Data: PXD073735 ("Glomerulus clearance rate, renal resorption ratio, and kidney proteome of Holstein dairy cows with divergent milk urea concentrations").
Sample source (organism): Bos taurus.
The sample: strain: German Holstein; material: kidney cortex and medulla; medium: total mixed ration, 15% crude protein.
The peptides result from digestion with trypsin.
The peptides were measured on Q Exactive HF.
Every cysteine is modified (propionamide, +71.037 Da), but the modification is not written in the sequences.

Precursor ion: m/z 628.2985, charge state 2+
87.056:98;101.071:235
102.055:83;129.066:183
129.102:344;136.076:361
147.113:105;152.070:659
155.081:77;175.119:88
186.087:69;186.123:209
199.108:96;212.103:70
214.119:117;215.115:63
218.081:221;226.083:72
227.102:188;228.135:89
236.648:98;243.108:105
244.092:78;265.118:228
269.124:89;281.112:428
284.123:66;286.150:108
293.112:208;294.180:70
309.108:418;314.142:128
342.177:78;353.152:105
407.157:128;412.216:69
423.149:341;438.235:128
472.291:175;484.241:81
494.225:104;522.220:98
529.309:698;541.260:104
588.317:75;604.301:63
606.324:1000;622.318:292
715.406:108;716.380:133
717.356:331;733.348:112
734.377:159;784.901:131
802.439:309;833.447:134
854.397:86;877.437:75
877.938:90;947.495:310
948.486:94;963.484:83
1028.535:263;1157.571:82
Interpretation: unidentified
Observed mass: 1254.582 Da